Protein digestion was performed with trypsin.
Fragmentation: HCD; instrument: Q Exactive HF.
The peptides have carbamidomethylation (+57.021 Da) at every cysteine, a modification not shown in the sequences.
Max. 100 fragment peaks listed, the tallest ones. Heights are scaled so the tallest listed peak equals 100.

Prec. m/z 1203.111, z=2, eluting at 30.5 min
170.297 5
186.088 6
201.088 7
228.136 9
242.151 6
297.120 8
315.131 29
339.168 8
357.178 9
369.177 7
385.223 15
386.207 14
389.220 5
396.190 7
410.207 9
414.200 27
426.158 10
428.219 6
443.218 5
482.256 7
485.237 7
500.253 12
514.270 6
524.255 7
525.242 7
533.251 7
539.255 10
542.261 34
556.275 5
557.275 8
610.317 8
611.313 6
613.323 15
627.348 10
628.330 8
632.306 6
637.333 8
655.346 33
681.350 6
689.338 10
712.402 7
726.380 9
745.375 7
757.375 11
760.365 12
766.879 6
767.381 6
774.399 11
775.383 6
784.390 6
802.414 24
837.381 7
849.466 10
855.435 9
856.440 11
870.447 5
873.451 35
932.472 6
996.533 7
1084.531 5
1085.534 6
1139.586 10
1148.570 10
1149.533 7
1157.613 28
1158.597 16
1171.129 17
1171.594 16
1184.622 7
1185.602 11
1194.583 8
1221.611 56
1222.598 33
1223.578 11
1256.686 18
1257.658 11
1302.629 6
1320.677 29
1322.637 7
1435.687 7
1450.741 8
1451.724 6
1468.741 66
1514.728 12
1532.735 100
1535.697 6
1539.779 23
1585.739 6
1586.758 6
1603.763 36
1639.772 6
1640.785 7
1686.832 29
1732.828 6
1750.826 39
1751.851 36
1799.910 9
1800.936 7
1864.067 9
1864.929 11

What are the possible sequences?
GGAEVQIFAPDVPQM[+15.9949]HVIDHTK 0.99

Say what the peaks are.
186.09 [b3]; 201.09 [internal-AE]; 228.14 [internal-VQ]; 242.15 [internal-QI]; 297.12 [b4-H2O]; 315.13 [b4]; 339.17 [internal-EVQ-H2O]; 357.18 [internal-EVQ]; 385.22 [y3]; 386.21 [a5]; 389.22 [internal-QIF]; 396.19 [b5-H2O]; 414.20 [b5]; 428.22 [internal-AEVQ]; 500.25 [y4]; 524.26 [b6-H2O]; 542.26 [b6]; 613.32 [y5]; 627.35 [a7]; 637.33 [b7-H2O]; 655.35 [b7]; 712.40 [y6]; 766.88 [y13^2]; 767.38 [y13^2 13C]; 784.39 [b8-H2O]; 802.41 [b8]; 849.47 [y7]; 855.44 [b9-H2O]; 873.45 [b9]; 932.47 [y16^2]; 1085.53 [b11]; 1157.61 [y10-CH4SO]; 1194.58 [precursor-NH3^2]; 1221.61 [y10]; 1256.69 [y11-CH4SO]; 1320.68 [y11]; 1435.69 [y12]; 1514.73 [y13-H2O]; 1532.74 [y13]; 1586.76 [y14-NH3]; 1732.83 [y15-H2O]

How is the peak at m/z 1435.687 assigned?
The signal at m/z 1435.687 corresponds to y12, namely the last 12 residues (DVPQMHVIDHTK), charge 1+.

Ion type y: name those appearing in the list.
y3, y4, y5, y6, y7, y10, y11, y12, y13 and y16.

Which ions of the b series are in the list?
b3, b4, b5, b6, b7, b8, b9 and b11.

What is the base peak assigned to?
What appears at m/z 1532.735 is y13, namely the last 13 residues (PDVPQMHVIDHTK), charge 1+.